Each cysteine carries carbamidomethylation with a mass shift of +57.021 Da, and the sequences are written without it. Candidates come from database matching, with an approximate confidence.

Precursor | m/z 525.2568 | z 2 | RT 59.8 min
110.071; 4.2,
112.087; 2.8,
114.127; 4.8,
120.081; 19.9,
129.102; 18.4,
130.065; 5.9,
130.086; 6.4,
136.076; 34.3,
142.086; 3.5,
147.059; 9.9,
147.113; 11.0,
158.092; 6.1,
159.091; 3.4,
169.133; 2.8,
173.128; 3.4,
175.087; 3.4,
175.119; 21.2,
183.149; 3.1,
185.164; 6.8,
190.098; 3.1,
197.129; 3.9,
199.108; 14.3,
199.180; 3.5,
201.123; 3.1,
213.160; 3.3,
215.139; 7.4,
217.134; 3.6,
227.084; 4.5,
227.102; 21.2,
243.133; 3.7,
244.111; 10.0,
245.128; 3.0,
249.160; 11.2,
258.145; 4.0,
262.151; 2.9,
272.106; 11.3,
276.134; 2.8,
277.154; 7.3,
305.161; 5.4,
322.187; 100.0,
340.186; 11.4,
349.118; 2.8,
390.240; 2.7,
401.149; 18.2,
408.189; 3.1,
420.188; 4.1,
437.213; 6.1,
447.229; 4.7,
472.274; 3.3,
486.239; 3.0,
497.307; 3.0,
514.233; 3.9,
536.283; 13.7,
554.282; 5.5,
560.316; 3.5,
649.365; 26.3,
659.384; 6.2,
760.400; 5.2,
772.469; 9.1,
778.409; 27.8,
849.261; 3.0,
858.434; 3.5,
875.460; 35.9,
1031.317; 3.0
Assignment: [Carbamyl]-MPELVDFR
How sure: 99%
Mods: carbamylation on the N-terminus; Molecular formula: C46H72N12O14S; Mass error: -2.0 ppm; Explained intensity: 67%; Bonds covered: 7 of 7; Source protein: Long-chain-fatty-acid--CoA ligase 1 (ACSL1, P33121); Residues: 12-19; Protein's organism: Homo sapiens; Precursor neutral mass: 1048.499 Da
Fragment matches: Imm-R-NH3 at 112.087, Imm-F at 120.081, a(1) at 147.059, y(1)-NH3 at 158.092, y(1) at 175.119, LV-CO internal at 185.164, PE-CO internal at 199.108, LV internal at 213.160, EL-CO internal at 215.139, PE internal at 227.102, EL internal at 243.133, a(2) at 244.111, b(2) at 272.106, y(2)-NH3 at 305.161, y(2) at 322.187, PEL internal at 340.186, b(3) at 401.149, y(3)-NH3 at 420.188, y(3) at 437.213, a(4) at 486.239, b(4) at 514.233, y(4) at 536.283, PELVD internal at 554.282, y(5) at 649.365, y(6)-H2O at 760.400, y(6) at 778.409, y(7)-NH3 at 858.434, y(7) at 875.460

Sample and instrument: Sampled organism(s): Homo sapiens. Recorded for this sample: clinical group: histologically normal; time: adult; material: liver; extract: basic reversed-phase peptide fractionation; method: basic reversed-phase fractionation, LTQ Orbitrap Elite; fraction: 04. The protease used was trypsin. Fragmented by HCD.